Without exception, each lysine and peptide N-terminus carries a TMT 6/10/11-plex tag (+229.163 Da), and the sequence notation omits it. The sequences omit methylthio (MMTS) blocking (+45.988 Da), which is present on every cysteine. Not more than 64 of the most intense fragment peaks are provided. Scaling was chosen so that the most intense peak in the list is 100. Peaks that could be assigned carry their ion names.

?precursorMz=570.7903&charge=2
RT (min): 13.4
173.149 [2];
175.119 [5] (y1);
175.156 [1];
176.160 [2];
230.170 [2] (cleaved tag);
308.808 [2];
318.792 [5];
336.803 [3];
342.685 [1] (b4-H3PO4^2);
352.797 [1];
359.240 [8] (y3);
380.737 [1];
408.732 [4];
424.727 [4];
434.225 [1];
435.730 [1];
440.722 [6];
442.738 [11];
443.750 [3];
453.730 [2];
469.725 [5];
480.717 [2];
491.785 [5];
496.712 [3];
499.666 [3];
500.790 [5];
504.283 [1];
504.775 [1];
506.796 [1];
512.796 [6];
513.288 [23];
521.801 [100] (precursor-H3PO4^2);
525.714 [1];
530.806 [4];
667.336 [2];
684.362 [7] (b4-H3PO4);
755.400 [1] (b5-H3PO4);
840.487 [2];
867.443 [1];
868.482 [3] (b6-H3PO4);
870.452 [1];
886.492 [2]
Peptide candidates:
  S(ph)RNDAIR (confidence 0.45)
  S(ph)RNDALR (confidence 0.45)
I/L variants: identical fragment masses.
Measured neutral mass: 1139.566 Da

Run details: The sample material stems from Mus musculus. Sample details: strain: C57BL/6J; material: quadriceps muscle; extract: TiO2 phosphopeptide enrichment (acetyl-lysine flow-through); sex: male; mixed groups: young, aged, aged + Corylin, pooled reference. The peptides come from proteins digested with trypsin. MS used: Orbitrap Fusion Lumos.